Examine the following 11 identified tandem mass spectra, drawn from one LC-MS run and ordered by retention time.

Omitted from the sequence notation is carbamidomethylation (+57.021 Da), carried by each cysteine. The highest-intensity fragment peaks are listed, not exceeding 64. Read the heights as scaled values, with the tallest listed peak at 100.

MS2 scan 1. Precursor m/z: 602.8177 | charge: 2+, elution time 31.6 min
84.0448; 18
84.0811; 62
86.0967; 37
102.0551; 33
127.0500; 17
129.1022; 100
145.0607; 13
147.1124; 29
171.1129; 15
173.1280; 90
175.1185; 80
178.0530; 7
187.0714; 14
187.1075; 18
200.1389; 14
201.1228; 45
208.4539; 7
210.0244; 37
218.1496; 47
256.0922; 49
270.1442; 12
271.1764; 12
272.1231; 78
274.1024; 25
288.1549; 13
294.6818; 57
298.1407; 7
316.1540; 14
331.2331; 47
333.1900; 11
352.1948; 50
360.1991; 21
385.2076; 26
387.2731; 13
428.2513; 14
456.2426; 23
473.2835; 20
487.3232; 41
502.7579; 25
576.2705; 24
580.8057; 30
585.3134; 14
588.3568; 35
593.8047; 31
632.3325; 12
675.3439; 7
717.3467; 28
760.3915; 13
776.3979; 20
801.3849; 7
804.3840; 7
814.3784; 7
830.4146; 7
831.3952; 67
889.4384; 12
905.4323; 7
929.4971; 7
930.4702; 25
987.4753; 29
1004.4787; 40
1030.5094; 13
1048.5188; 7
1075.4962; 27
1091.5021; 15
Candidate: TVSVDDTGVRR
Posterior probability: 0.99
Chemical formula: C48H85N17O19 | From protein: Uncharacterized protein (RAM_39685, A0A9R0UCU5) | Residues whose order the peaks leave open: T1-V2, V4-D5, T7-R10
Ions assigned:
| m/z | ion |
|---|---|
| 173.13 | a_2 |
| 175.12 | y_1 |
| 201.12 | b_2 |
| 256.09 | int(DTG-H2O) |
| 270.14 | b_3-H2O |
| 274.10 | int(DTG) |
| 288.15 | b_3 |
| 294.68 | y_5^2+ |
| 352.19 | y_6^2+ |
| 502.76 | y_9^2+ |
| 588.36 | y_5 |
| 593.80 | precursor-H2O^2+ |
| 801.38 | y_7-NH3 |
| 987.48 | y_9-NH3 |
| 1030.51 | b_10 |

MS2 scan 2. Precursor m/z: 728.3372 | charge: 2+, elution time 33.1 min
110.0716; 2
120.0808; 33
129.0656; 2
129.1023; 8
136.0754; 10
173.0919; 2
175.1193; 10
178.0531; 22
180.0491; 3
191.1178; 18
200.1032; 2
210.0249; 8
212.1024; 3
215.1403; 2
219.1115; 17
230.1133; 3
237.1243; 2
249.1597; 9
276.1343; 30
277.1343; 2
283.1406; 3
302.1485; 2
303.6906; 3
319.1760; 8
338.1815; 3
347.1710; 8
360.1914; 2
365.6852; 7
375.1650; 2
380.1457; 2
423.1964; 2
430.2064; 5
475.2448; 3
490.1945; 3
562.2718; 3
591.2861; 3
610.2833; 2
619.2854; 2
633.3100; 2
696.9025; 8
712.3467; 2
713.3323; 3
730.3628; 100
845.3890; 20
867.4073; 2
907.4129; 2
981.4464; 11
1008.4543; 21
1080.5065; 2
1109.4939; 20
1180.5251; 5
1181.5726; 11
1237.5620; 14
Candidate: FAGATYDPASHYR
Posterior probability: 0.99
Chemical formula: C66H90N18O20 | From protein: Kynureninase (RAM_35725, A0A9R0P3I3) | Residues whose order the peaks leave open: F1-A2
Ions assigned:
| m/z | ion |
|---|---|
| 110.07 | Imm-H |
| 120.08 | Imm-F |
| 129.07 | int(AG) |
| 136.08 | Imm-Y |
| 173.09 | int(AT) |
| 175.12 | y_1 |
| 191.12 | a_2 |
| 200.10 | int(AGA) |
| 212.10 | int(GAT-H2O) |
| 219.11 | b_2 |
| 230.11 | int(GAT) |
| 276.13 | b_3 |
| 319.18 | a_4 |
| 338.18 | y_2 |
| 347.17 | b_4 |
| 365.69 | y_6^2+ |
| 380.15 | int(TYD) |
| 423.20 | y_7^2+ |
| 430.21 | b_5-H2O |
| 475.24 | y_3 |
| 562.27 | y_4 |
| 610.28 | y_11-H2O^2+ |
| 619.29 | y_11^2+ |
| 633.31 | y_5 |
| 712.35 | y_6-H2O |
| 713.33 | y_6-NH3 |
| 730.36 | y_6 |
| 845.39 | y_7 |
| 1008.45 | y_8 |
| 1109.49 | y_9 |
| 1180.53 | y_10 |
| 1237.56 | y_11 |

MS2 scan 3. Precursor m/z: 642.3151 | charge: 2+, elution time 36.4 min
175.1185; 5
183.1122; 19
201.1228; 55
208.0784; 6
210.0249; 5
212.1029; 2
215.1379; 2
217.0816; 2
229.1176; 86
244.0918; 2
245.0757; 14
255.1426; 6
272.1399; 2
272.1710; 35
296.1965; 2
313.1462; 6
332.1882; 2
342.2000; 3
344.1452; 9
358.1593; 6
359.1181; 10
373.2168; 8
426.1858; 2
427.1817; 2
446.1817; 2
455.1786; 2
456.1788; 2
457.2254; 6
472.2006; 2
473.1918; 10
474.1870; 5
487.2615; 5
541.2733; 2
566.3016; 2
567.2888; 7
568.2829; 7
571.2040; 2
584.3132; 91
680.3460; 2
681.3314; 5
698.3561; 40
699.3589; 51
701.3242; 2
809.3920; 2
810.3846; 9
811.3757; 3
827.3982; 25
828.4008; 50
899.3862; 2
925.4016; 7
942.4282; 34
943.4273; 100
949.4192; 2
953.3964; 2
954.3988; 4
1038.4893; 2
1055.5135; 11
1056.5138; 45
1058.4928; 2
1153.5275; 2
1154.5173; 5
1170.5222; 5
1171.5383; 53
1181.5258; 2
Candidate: IDIDENPNTPR
Posterior probability: 0.99
Chemical formula: C53H86N16O21 | From protein: Thioredoxin (RAM_47965, A0A9R0ULG7) | Residues whose order the peaks leave open: I1-D2
Ions assigned:
| m/z | ion |
|---|---|
| 175.12 | y_1 |
| 201.12 | a_2 |
| 212.10 | int(NP) |
| 217.08 | int(DE-CO) |
| 229.12 | b_2 |
| 244.09 | int(EN) |
| 245.08 | int(DE) |
| 255.14 | y_2-NH3 |
| 272.17 | y_2 |
| 342.20 | b_3 |
| 344.15 | int(DID) |
| 358.16 | int(IDE) |
| 359.12 | int(DEN) |
| 373.22 | y_3 |
| 457.23 | b_4 |
| 472.20 | int(IDEN) |
| 487.26 | y_4 |
| 566.30 | y_5-H2O |
| 567.29 | y_5-NH3 |
| 584.31 | y_5 |
| 680.35 | y_6-H2O |
| 681.33 | y_6-NH3 |
| 698.36 | y_6 |
| 809.39 | y_7-H2O |
| 827.40 | y_7 |
| 925.40 | y_8-NH3 |
| 942.43 | y_8 |
| 1038.49 | y_9-NH3 |
| 1055.51 | y_9 |

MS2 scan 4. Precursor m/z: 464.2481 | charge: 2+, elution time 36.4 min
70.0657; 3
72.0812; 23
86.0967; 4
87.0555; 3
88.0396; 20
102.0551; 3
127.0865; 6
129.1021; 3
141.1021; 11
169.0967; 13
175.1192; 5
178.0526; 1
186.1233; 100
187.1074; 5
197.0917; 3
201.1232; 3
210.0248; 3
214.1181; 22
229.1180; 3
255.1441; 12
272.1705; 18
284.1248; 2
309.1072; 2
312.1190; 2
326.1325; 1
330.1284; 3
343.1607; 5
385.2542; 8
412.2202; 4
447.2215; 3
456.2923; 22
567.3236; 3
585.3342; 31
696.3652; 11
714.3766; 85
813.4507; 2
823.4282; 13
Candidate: NVEEALPR
Posterior probability: 0.99
Chemical formula: C39H66N12O14 | From protein: Uncharacterized protein (RAM_00165, A0A9R0NQ29) | Residues whose order the peaks leave open: none
Ions assigned:
| m/z | ion |
|---|---|
| 70.07 | Imm-P |
| 72.08 | Imm-V |
| 86.10 | Imm-L/I |
| 87.06 | a_1 |
| 102.06 | Imm-E |
| 175.12 | y_1 |
| 186.12 | a_2 |
| 197.09 | b_2-NH3 |
| 201.12 | int(VE-CO) |
| 214.12 | b_2 |
| 229.12 | int(VE) |
| 255.14 | y_2-NH3 |
| 272.17 | y_2 |
| 312.12 | int(EEA-H2O) |
| 326.13 | b_3-NH3 |
| 330.13 | int(EEA) |
| 343.16 | b_3 |
| 385.25 | y_3 |
| 456.29 | y_4 |
| 567.32 | y_5-H2O |
| 585.33 | y_5 |
| 696.37 | y_6-H2O |
| 714.38 | y_6 |
| 813.45 | y_7 |

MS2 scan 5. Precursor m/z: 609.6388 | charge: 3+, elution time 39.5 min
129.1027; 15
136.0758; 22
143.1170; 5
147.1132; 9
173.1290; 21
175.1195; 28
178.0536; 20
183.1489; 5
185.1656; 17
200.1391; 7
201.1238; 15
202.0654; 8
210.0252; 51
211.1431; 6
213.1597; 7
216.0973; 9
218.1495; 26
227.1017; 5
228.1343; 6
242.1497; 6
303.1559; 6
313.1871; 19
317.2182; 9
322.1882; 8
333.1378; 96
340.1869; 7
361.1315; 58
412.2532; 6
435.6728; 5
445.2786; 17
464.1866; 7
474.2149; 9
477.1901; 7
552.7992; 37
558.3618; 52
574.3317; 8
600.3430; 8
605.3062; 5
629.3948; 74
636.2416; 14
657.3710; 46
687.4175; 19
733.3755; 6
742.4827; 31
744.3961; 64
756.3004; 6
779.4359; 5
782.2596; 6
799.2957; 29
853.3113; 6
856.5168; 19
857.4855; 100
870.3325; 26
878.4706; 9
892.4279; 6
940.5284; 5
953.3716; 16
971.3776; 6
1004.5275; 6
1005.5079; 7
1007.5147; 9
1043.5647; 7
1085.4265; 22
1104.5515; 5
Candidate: NPDHGDYATNLALQVAK
Posterior probability: 0.99
Chemical formula: C79H123N23O27 | From protein: Arginine--tRNA ligase (argS, A0A9R0P5A8) | Residues whose order the peaks leave open: N1-H4, G5-D6
Ions assigned:
| m/z | ion |
|---|---|
| 129.10 | y_1-H2O |
| 136.08 | Imm-Y |
| 147.11 | y_1 |
| 200.14 | y_2-H2O |
| 201.12 | y_2-NH3 |
| 218.15 | y_2 |
| 313.19 | int(ALQ) |
| 317.22 | y_3 |
| 412.25 | int(NLAL) |
| 435.67 | b_8^2+ |
| 445.28 | y_4 |
| 464.19 | b_4 |
| 477.19 | b_9-H2O^2+ |
| 558.36 | y_5 |
| 629.39 | y_6 |
| 636.24 | b_6 |
| 742.48 | y_7 |
| 782.26 | b_7-NH3 |
| 799.30 | b_7 |
| 853.31 | b_8-NH3 |
| 856.52 | y_8 |
| 870.33 | b_8 |
| 940.53 | y_9-NH3 |
| 953.37 | b_9-H2O |
| 971.38 | b_9 |
| 1085.43 | b_10 |

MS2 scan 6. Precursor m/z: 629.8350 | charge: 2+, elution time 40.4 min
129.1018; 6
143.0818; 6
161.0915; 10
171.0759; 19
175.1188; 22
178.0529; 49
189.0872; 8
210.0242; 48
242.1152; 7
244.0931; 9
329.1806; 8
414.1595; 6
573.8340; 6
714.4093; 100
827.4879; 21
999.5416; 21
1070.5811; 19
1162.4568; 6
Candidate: STAGDIPLTLDR
Posterior probability: 0.90
Chemical formula: C53H91N15O20 | From protein: Peptidyl-prolyl cis-trans isomerase B (Cyclophilin B) (RAM_26915, A0A9R0UAP2) | Residues whose order the peaks leave open: S1-T2, G4-D5, P7-D11
Ions assigned:
| m/z | ion |
|---|---|
| 161.09 | a_2 |
| 171.08 | b_2-H2O |
| 175.12 | y_1 |
| 189.09 | b_2 |
| 242.12 | b_3-H2O |
| 244.09 | int(AGD) |
| 414.16 | b_5-H2O |
| 714.41 | y_6 |
| 827.49 | y_7 |
| 999.54 | y_9 |
| 1070.58 | y_10 |

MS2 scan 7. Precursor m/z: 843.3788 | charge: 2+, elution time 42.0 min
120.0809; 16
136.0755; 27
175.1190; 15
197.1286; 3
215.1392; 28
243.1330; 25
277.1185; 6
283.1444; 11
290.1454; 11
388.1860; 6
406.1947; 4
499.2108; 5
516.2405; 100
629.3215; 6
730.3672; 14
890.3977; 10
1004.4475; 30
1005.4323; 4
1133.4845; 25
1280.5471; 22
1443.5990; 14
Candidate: EIYFENCTIPEDR
Posterior probability: 0.99
Chemical formula: C73H108N18O26S | From protein: Acyl-CoA dehydrogenase (RAM_05075, A0A9R0NRW4) | Residues whose order the peaks leave open: E1-I2, P10-E11
Ions assigned:
| m/z | ion |
|---|---|
| 120.08 | Imm-F |
| 136.08 | Imm-Y |
| 175.12 | y_1 |
| 215.14 | a_2 |
| 243.13 | b_2 |
| 277.12 | int(FE) |
| 290.15 | y_2 |
| 388.19 | b_3-H2O |
| 406.19 | b_3 |
| 499.21 | y_4-NH3 |
| 516.24 | y_4 |
| 629.32 | y_5 |
| 730.37 | y_6 |
| 890.40 | y_7 |
| 1004.45 | y_8 |
| 1133.48 | y_9 |
| 1280.55 | y_10 |
| 1443.60 | y_11 |

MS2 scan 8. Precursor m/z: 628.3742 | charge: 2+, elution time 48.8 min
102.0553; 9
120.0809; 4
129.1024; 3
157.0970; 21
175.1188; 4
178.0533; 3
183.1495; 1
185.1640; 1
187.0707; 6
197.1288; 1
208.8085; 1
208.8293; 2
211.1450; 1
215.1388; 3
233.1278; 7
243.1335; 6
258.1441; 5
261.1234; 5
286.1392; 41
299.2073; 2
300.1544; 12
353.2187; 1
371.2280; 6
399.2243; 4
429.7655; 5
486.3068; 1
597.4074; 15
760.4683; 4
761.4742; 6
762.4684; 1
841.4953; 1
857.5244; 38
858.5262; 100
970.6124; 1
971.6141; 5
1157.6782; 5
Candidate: VGELPYPLIVR
Posterior probability: 0.99
Chemical formula: C60H98N14O15 | From protein: ESX secretion-associated protein EspG (RAM_44890, A0A9R0UE16) | Residues whose order the peaks leave open: V1-G2, P7-V10
Ions assigned:
| m/z | ion |
|---|---|
| 102.06 | Imm-E |
| 129.10 | a_2 |
| 157.10 | b_2 |
| 175.12 | y_1 |
| 183.15 | int(LP-CO) |
| 187.07 | int(GE) |
| 211.15 | int(LP) |
| 215.14 | int(EL-CO) |
| 233.13 | int(PY-CO) |
| 243.13 | int(EL) |
| 258.14 | a_3 |
| 261.12 | int(PY) |
| 286.14 | b_3 |
| 299.21 | y_5^2+ |
| 300.15 | int(GEL) |
| 371.23 | a_4 |
| 399.22 | b_4 |
| 597.41 | y_5 |
| 760.47 | y_6 |
| 857.52 | y_7 |
| 970.61 | y_8 |

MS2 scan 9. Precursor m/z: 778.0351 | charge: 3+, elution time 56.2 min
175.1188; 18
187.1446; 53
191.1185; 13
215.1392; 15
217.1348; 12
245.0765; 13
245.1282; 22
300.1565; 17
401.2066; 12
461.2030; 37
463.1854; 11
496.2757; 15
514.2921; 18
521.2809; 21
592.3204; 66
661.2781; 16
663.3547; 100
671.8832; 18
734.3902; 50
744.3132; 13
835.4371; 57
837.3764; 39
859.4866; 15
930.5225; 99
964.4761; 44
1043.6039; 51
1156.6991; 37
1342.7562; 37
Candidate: FADEFNLPFTDAETAAAQFAR
Posterior probability: 0.90
Chemical formula: C106H150N26O34 | From protein: Monooxygenase (RAM_11020, A0A9R0U7I3) | Residues whose order the peaks leave open: F1-E4, F5-L7, P8-A12, Q18-A20
Ions assigned:
| m/z | ion |
|---|---|
| 175.12 | y_1 |
| 191.12 | a_2 |
| 217.13 | int(PF-CO) |
| 245.08 | int(DE) |
| 245.13 | int(PF) |
| 461.20 | int(PFTD) |
| 463.19 | b_4 |
| 521.28 | y_4 |
| 592.32 | y_5 |
| 661.28 | int(PFTDAE) |
| 663.35 | y_6 |
| 734.39 | y_7 |
| 835.44 | y_8 |
| 837.38 | b_7 |
| 964.48 | y_9 |
Likely interfering peptide: TIGELIAEALDKVGK, 2+, precursor 778.95. Ions: b_2 215.14, y_8 859.49, y_9 930.52, y_10 1043.60, y_13 1342.76

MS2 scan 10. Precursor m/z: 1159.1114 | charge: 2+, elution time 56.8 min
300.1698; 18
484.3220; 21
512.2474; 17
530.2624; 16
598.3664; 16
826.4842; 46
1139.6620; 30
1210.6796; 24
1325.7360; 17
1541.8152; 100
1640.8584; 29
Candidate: LWETFVSEDATLVEVNPLVR
Posterior probability: 0.90
Chemical formula: C106H165N25O33 | From protein: Succinate--CoA ligase [ADP-forming] subunit beta (sucC, A0A9R0NRH5) | Residues whose order the peaks leave open: L1-W2, E3-T4, F5-V6, S7-E8, D9-A10, T11-V13, E14-V15, P17-R20
Ions assigned:
| m/z | ion |
|---|---|
| 300.17 | b_2 |
| 484.32 | y_4 |
| 512.25 | b_4-H2O |
| 530.26 | b_4 |
| 598.37 | y_5 |
| 826.48 | y_7 |
| 1139.66 | y_10 |
| 1325.74 | y_12 |
| 1541.82 | y_14 |

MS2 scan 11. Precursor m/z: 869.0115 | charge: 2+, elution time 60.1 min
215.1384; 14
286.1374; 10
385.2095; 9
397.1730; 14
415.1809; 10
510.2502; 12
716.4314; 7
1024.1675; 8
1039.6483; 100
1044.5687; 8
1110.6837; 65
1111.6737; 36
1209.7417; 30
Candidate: EIGDLVAPLLLVSEIR
Posterior probability: 0.90
Chemical formula: C79H137N19O24 | From protein: Xylitol oxidase (RAM_22540, A0A9R0U9T2) | Residues whose order the peaks leave open: E1-D4, P8-L10, L11-R16
Ions assigned:
| m/z | ion |
|---|---|
| 215.14 | a_2 |
| 286.14 | int(IGD) |
| 385.21 | int(GDLV) |
| 397.17 | b_4-H2O |
| 415.18 | b_4 |
| 510.25 | b_5-H2O |
| 716.43 | y_6 |
| 1039.65 | y_9 |
| 1110.68 | y_10 |
| 1209.74 | y_11 |

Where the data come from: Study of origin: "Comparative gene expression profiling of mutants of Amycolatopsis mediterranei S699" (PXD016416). Biological source: Amycolatopsis mediterranei S699. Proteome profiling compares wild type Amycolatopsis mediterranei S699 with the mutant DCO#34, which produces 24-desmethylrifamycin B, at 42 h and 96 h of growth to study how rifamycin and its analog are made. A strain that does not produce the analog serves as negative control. Sample conditions: material: cells. Protein cleavage by trypsin. The instrument in this experiment was Q Exactive.